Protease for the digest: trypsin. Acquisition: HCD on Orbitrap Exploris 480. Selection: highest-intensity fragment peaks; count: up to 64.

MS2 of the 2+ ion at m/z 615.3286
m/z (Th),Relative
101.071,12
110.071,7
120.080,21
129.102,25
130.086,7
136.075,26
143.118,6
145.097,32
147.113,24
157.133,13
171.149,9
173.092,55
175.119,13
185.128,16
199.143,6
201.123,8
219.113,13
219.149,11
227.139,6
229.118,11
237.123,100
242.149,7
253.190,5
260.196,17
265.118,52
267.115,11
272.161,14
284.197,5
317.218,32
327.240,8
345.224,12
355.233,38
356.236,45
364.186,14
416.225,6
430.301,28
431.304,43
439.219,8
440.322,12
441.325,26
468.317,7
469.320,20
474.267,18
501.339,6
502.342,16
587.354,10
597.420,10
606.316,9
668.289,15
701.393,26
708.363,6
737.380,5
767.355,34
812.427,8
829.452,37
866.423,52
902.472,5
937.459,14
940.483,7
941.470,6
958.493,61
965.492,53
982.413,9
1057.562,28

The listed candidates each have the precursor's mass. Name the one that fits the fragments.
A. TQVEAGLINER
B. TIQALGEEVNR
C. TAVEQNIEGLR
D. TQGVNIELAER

Answer: C

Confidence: confident
Fragment assignments: {"imm Q": 101.071, "a2": 145.097, "b2": 173.092, "y1": 175.119, "b3": 272.161, "y3": 345.224, "y4": 474.267, "y5": 587.354, "parent-H2O++": 606.316, "y6": 701.393, "y7-NH3": 812.427, "y7": 829.452, "y8-H2O": 940.483, "y8-NH3": 941.470, "y8": 958.493, "y9": 1057.562}
Another precursor seems to contribute: TYVVVNDYEK (2+, m/z 615.30): y1 147.113, b2 265.118, b3 364.186, y3 439.219, y5 668.289, y6 767.355, y7 866.423, y8 965.492